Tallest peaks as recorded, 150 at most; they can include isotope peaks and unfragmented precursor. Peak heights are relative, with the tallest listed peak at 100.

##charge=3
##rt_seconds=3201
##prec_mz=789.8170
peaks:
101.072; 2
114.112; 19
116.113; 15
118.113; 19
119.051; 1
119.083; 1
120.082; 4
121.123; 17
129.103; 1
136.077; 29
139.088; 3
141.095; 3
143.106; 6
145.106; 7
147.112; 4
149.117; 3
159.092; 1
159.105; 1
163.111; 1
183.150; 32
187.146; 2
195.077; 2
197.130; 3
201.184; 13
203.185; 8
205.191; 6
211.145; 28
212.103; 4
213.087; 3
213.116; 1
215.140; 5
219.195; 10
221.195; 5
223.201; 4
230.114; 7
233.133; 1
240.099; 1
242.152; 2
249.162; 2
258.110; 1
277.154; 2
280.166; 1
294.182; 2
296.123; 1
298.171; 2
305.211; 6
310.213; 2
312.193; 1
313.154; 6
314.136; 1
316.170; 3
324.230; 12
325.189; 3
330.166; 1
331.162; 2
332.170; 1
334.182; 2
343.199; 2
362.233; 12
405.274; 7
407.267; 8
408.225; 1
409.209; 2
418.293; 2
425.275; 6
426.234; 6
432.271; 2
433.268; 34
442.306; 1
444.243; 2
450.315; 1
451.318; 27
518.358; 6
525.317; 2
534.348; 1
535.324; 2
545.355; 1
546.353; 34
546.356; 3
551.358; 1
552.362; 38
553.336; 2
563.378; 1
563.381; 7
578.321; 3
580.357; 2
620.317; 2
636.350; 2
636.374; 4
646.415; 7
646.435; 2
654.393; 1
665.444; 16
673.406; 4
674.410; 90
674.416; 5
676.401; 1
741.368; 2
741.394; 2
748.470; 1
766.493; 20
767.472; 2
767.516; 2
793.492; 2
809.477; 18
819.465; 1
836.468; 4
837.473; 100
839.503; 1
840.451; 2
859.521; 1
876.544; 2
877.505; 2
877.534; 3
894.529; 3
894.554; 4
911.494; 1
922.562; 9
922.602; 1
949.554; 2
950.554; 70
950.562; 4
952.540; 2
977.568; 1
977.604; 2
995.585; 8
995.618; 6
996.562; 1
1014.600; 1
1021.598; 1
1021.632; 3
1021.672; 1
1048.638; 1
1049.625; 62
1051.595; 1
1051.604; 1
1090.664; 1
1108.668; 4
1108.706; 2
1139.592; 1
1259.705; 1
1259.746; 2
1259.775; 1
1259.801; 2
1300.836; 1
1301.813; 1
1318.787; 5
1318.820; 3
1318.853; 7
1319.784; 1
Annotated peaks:
- y1+ +K(itraq8), 451.318
- y2+ +T, 552.362
- y3+ +L, 665.444
- y4+ +T, 766.493
- y5+ +Q, 894.554
- y6+ +T, 995.618
- y7+ +L, 1108.668
- y9+ +PI, 1318.820
- b1+ +(itraq8)-G, 362.233
- b2+ +A, 433.268
- b3+ +L, 546.356
- b4+ +Q, 674.416
- b5+ +Y, 837.473
- b6+ +L, 950.562
- b7+ +V, 1049.625
- b9+ +PI, 1259.746
- y2-H2O+, 534.348
- y4-H2O+, 748.470
- y5-H2O+, 876.544
- y5-NH3+, 877.534
- y6-H2O+, 977.604
- y7-H2O+, 1090.664
- y9-NH3+, 1301.813
- b5-H2O+, 819.465
- a2+, 405.274
- a3+, 518.358
- a4+, 646.415
- a5+, 809.477
- a6+, 922.562
- a7+, 1021.632
- internal PI-CO, 183.150
- internal PI, 211.145
- internal TQ-H2O, 212.103
- internal LT, 215.140
- internal TQ, 230.114
- internal YL, 277.154
- internal LVP, 310.213
- internal PIL, 324.230
- internal TQT, 331.162
- internal PILT, 425.275
- internal LTQT, 444.243
- internal PILTQ, 553.336
- immonium Y, 136.077
- tag ion, 305.211
- reporter ion, 114.112
- reporter ion, 116.113
- reporter ion, 118.113
- reporter ion, 121.123
Candidate sequences:
1) (itraq8)-GALQYLVPILTQTLTK(itraq8) | 99%
Intensity explained: 58%
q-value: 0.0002
Protein's organism: Felis catus
Observed mass: 2366.429 Da

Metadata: Taxonomy: Felis catus. The sample: time: 7 days post-infection. Peptides were produced with trypsin as the protease. Acquired on TripleTOF 5600.